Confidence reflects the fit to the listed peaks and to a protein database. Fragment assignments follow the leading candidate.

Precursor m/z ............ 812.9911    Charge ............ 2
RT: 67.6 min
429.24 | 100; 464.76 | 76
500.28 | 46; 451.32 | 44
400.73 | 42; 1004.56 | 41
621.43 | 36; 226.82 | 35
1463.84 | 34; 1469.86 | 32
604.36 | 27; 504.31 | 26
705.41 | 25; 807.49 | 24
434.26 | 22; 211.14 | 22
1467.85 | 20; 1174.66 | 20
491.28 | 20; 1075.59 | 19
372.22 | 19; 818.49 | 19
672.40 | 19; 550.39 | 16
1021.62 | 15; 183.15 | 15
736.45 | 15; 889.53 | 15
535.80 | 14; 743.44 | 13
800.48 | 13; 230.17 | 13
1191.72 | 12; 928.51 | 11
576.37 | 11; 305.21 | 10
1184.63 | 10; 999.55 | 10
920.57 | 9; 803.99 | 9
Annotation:
y1 451.32
b7 1004.56
y3 621.43
b3 604.36
b4 705.41
y5 807.49
b1 434.26
b9 1174.66
b2 491.28
b8 1075.59
b5 818.49
y2 550.39
y7 1021.62
y4 736.45
b6 889.53
b5-H2O 800.48
y9 1191.72
a3 576.37
intact tag 305.21
y6 920.57
p-H2O²⁺ 803.99
Best match: [TMTpro]-EGITIADAVK[TMTpro]
ID confidence: 99%
PTMs: a TMTpro tag on the N-terminus and a TMTpro tag on K10
Formula: C60[13C]14H127N13[15N]4O22
Calculated mass: 1623.9693 Da
Explained intensity: 43%
Bond coverage: 9 of 9
Precursor neutral mass: 1623.968 Da
Stretches of unproven order: none

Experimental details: Peptides were generated by digestion with trypsin. The mass spectrometer was Orbitrap Fusion Lumos.